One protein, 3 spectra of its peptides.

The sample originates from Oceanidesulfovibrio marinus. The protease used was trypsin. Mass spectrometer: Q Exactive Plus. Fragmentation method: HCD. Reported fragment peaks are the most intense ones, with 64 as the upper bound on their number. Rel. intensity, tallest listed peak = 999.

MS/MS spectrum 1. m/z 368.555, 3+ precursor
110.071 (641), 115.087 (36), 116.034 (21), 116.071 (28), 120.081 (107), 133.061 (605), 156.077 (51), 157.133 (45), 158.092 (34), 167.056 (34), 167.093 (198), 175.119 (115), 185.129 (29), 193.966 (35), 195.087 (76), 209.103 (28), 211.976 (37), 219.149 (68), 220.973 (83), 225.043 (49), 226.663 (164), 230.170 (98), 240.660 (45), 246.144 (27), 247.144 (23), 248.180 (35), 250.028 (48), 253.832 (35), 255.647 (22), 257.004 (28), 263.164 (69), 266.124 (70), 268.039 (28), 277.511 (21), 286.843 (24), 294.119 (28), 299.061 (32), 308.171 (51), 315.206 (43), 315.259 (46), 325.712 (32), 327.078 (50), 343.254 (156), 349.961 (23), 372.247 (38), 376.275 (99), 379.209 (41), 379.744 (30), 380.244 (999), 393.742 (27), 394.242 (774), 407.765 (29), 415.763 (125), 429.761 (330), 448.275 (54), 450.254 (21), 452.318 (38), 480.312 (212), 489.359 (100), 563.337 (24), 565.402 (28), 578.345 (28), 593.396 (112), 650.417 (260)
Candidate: [+229.1629]-LHIGHALN, near certain, 99%
Annotation:
110.071  imm. H
116.034  y1-NH3
133.061  y1
157.133  int AL-CO
167.093  int GH-CO
185.129  int AL
195.087  int GH
209.103  int HA
230.170  tag ion
240.660  b2++
246.144  y2
266.124  int GHA
308.171  int HIG
315.259  a1
325.712  b4++
343.254  b1
379.209  int IGHA
394.242  b5++
429.761  b6++
452.318  a2
480.312  b2
565.402  a3
593.396  b3
650.417  b4

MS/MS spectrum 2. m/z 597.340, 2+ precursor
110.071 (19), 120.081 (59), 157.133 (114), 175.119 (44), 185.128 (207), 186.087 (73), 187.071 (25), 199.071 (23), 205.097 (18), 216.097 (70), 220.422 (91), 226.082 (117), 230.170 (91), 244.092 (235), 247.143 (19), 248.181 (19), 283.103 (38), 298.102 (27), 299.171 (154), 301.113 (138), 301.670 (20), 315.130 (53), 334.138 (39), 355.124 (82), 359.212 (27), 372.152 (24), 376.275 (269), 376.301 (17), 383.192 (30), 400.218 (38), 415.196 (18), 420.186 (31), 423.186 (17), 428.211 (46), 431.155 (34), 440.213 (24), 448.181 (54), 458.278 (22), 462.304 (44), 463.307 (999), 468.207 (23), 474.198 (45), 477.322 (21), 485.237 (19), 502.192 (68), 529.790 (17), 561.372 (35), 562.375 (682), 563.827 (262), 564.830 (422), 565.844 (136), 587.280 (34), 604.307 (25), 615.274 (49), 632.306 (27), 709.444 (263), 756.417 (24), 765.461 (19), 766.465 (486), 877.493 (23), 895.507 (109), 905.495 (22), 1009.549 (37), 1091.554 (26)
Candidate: LANEGFVSK[+229.1629], near certain, 99%
Annotation:
120.081  imm. F
157.133  a2
185.128  b2
186.087  int AN
187.071  int EG
205.097  int GF
216.097  int NE-CO
226.082  int NE-H2O
230.170  tag ion
244.092  int NE
247.143  int FV
283.103  int NEG-H2O
299.171  b3
301.113  int NEG
315.130  int ANE
334.138  int EGF
372.152  int ANEG
376.275  y1
400.218  a4
428.211  b4
448.181  int NEGF
463.307  y2
468.207  b5-NH3
485.237  b5
562.375  y3
604.307  a6
615.274  b6-NH3
632.306  b6
709.444  y4
766.465  y5
877.493  y6-H2O
895.507  y6
1009.549  y7

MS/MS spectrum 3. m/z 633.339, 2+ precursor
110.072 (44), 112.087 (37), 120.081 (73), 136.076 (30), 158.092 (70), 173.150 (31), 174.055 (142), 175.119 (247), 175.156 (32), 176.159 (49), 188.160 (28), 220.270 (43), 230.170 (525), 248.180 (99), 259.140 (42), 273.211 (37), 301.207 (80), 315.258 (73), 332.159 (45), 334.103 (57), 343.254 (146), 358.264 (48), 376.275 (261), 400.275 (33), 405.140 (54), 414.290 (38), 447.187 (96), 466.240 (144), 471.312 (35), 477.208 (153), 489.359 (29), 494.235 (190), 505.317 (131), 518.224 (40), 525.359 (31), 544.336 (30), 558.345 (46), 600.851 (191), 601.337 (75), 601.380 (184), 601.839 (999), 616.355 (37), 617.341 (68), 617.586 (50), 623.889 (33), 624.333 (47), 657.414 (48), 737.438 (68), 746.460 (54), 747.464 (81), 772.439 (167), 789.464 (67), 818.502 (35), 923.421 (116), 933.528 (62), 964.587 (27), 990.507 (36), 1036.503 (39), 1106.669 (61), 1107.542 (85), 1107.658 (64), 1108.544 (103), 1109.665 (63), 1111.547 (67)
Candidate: [+229.1629]-LGASVDW[+31.9898]TR, very likely, 90%
Annotation:
112.087  imm. R-NH3
158.092  y1-NH3
175.119  y1
230.170  tag ion
259.140  y2-NH3
315.258  a1
343.254  b1
400.275  b2
471.312  b3
477.208  y3-NH3
494.235  y3
558.345  b4
624.333  precursor-H2O++
657.414  b5
772.439  b6
923.421  y8
990.507  b7

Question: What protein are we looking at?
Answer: Valine--tRNA ligase (valS, A0ABX6NJ08).

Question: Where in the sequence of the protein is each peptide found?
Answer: LHIGHALN (53-60), LGASVDWTR (136-144), LANEGFVSK (852-860).

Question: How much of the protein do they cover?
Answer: Covered: 26 of 896 residues = 3%.